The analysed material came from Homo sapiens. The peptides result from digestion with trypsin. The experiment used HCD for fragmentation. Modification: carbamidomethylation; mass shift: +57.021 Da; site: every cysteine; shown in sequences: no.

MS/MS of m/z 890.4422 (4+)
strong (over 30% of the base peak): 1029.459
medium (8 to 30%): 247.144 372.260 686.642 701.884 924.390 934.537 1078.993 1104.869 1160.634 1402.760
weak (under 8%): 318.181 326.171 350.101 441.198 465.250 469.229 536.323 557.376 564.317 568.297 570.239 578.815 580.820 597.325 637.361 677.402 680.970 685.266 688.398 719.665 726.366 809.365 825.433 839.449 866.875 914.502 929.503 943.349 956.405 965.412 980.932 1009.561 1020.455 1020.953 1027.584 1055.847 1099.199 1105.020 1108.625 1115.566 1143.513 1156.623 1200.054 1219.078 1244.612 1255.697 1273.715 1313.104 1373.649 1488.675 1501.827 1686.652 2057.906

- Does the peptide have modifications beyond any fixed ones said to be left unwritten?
  No modifications to list.

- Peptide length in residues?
  Peptide length = 31 residues.

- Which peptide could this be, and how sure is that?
  VFFGLLKEPEIEVPLDDEDEEGENEEGKPKK [0.99]

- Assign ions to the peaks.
  372.260 y3, 557.376 y5, 929.503 y8, 465.250 y8^2, 1115.566 y10, 1244.612 y11, 1373.649 y12, 1488.675 y13, 809.365 y14^2, 866.875 y15^2, 924.390 y16^2, 980.932 y17^2, 2057.906 y18, 1029.459 y18^2, 686.642 y18^3, 1078.993 y19^2, 719.665 y19^3, 1143.513 y20^2, 1200.054 y21^2, 1313.104 y23^2, 1055.847 y28^3, 1104.869 y29^3, 247.144 b2, 564.317 b5, 677.402 b6, 934.537 b8, 1160.634 b10, 580.820 b10^2, 1273.715 b11, 637.361 b11^2, 1402.760 b12, 701.884 b12^2, 1501.827 b13, 1020.455 y18-H2O^2, 1020.953 y18-NH3^2, 1255.697 b11-H2O, 536.323 a5, 318.181 FGL internal, 326.171 EVP internal, 441.198 PLDD internal, 469.229 EPEI internal, 568.297 PEIEV internal, 570.239 PLDDE internal, 685.266 PLDDED internal

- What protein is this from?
  Transcription initiation factor TFIID subunit 5 (TAF5, Q15542), residues 372 to 402.

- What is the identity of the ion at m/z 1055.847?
  The annotation at m/z 1055.847 is y28^3, which stands for the last 28 residues (GLLKEPEIEVPLDDEDEEGENEEGKPKK), charge 3+.

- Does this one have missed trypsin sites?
  2 altogether: after K7 and K30.